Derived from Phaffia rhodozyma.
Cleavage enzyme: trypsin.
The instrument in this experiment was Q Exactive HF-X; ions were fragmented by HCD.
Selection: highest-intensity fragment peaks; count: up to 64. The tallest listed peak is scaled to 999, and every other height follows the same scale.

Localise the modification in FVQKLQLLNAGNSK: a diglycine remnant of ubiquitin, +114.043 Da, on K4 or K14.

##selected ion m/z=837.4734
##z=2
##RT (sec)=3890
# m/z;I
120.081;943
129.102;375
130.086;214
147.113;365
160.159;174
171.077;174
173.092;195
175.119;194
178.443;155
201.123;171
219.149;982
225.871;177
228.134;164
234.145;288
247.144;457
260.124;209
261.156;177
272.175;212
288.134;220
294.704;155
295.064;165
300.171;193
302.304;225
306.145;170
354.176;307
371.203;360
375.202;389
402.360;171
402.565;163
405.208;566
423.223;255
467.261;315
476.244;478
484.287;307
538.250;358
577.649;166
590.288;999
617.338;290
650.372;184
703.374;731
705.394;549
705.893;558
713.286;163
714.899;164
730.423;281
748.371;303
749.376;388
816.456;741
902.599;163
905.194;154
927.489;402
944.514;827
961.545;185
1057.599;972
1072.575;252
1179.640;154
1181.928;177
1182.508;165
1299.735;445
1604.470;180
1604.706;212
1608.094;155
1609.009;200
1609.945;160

Evidence: y8 at 816.456, y9 at 944.514 and y10 at 1057.599. Fits K4. Does not fit K14. The modified residue is K4: FVQK(gg)LQLLNAGNSK.

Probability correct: 0.99
Fragment matches:
120.081: Imm-F
129.102: y1-H2O
130.086: y1-NH3
147.113: y1
219.149: a2
228.134: VQ internal
234.145: y2
247.144: b2
371.203: QK(gg) internal
375.202: b3
405.208: y4
476.244: y5
484.287: QK(gg)L internal
590.288: y6
617.338: b4
650.372: y11²⁺
703.374: y7
705.394: y12-H2O²⁺
705.893: y12-NH3²⁺
730.423: b5
816.456: y8
927.489: y9-NH3
944.514: y9
1057.599: y10
1299.735: y11